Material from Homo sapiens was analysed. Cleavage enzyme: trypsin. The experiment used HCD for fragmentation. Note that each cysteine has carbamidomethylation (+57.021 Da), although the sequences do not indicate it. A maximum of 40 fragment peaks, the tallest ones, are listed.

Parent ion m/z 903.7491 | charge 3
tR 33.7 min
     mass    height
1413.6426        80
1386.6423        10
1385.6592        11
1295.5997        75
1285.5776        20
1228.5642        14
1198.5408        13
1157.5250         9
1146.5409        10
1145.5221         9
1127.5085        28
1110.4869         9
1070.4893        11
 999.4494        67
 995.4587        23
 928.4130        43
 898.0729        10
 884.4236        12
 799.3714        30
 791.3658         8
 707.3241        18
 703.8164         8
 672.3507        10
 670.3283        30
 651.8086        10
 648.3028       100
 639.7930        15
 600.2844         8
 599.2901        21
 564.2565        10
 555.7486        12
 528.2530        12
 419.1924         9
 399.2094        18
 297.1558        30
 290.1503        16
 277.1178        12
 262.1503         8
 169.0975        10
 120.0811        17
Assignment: AAFEPRPGEDSAGQPAQAEEAAEHSR as its M+1 isotope, 90%
Mods: none | Calculated mass: 2707.2222 Da | Intensity explained: 89% | Bonds covered: 18 of 25 | Protein match: Tigger transposable element-derived protein 5 (TIGD5, Q53EQ6) | Protein's organism: Homo sapiens | Residues the ladder does not order: A1-F3, P5-R6, P7-D10, S25-R26
Ions assigned:
imm. F: 120.0811
internal-PA: 169.0975
y2+: 262.1503
internal-FE: 277.1178
b3+: 290.1503
internal-QPA: 297.1558
y3+: 399.2094
b4+: 419.1924
y4+: 528.2530
y10-NH3++: 555.7486
y10++: 564.2565
y5+: 599.2901
y12-NH3++: 639.7930
y12++: 648.3028
y6+: 670.3283
b6+: 672.3507
y13-NH3++: 703.8164
b14++: 707.3241
b16++: 791.3658
y7+: 799.3714
y8+: 928.4130
y9+: 999.4494
b10+: 1070.4893
y10-NH3+: 1110.4869
y10+: 1127.5085
y22++: 1145.5221
b11+: 1157.5250
y11+: 1198.5408
b12+: 1228.5642
b13+: 1285.5776
y12+: 1295.5997
b14+: 1413.6426